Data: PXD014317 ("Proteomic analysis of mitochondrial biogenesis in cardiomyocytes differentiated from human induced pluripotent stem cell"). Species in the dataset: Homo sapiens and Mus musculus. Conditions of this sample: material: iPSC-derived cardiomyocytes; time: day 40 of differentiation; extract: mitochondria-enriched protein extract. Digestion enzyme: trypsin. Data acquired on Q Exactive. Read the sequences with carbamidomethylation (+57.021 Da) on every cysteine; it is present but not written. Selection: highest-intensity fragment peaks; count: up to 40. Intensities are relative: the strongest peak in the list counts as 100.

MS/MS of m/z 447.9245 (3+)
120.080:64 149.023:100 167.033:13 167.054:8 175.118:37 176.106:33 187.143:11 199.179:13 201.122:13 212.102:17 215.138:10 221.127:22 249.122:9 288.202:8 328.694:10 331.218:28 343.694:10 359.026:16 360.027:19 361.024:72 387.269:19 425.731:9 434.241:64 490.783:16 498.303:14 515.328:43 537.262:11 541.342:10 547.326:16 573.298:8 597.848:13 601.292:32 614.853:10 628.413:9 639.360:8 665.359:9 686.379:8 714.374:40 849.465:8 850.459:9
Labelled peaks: 175.118: y1 +R, 331.218: y2 +R, 328.694: y5 2+ +PLD, 434.241: y7 2+ +PN, 490.783: y8 2+ +I, 547.326: y9 2+ +I, 597.848: y10 2+ +T, 249.122: b2 +FT, 686.379: b6, 639.360: y5-NH3, 849.465: y7-H2O, 425.731: y7-NH3 2+, 221.127: a2, 537.262: internal-PNPLD, 120.080: immonium F
First choice: FTIIPNPLDRR
Match probability: 99%
Mods: none | Mass error: -3.6 ppm | Cleavages seen: 7 of 10 | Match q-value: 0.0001 | Precursor neutral mass: 1340.752 Da | Order not fixed by the main ion series: P5-N6, P7-D9